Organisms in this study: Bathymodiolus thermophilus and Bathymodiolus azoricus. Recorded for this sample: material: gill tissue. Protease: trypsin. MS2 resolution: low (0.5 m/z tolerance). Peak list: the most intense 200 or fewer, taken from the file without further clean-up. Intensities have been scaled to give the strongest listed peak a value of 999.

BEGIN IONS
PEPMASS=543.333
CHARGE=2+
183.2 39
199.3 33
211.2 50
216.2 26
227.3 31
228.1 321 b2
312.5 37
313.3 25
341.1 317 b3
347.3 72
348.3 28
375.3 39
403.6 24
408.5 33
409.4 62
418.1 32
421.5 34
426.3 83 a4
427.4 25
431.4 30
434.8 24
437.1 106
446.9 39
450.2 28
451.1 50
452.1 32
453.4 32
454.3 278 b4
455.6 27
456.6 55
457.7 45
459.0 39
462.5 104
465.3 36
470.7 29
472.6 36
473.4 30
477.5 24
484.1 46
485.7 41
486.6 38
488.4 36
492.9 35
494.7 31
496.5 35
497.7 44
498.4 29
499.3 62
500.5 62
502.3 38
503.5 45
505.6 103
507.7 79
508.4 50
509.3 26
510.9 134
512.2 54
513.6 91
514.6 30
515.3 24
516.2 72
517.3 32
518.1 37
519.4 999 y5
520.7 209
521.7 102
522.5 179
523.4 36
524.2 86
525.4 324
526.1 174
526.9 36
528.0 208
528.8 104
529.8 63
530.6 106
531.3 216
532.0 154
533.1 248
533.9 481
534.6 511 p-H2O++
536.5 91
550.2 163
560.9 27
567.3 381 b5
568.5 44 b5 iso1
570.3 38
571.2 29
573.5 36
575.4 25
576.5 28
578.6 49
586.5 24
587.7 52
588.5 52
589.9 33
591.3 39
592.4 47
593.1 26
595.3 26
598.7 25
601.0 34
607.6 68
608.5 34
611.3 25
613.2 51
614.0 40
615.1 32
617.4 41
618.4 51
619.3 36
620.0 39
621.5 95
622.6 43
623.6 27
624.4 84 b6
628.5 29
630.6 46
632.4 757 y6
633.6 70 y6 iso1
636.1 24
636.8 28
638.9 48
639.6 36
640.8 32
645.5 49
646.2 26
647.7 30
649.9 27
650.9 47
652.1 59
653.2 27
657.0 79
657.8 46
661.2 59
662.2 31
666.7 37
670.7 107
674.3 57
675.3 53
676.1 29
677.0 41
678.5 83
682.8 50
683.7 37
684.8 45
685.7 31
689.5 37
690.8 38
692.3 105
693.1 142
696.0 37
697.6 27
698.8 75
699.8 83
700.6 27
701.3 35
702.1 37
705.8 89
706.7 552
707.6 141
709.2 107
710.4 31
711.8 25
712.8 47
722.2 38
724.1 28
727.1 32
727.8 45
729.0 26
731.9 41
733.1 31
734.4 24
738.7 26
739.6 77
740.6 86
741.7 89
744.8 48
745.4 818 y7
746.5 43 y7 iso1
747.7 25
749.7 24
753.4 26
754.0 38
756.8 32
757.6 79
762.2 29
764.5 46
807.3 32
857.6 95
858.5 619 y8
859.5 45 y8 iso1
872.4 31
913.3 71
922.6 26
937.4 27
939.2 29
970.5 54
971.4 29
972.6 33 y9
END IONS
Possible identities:
1. LNILIGDSLK	confident
Modified residues: none
Molecular formula: C49H88N12O15
Calculated mass: 1084.6492 Da
Cleavages seen: 6 of 9
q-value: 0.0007
Observed mass: 1084.651 Da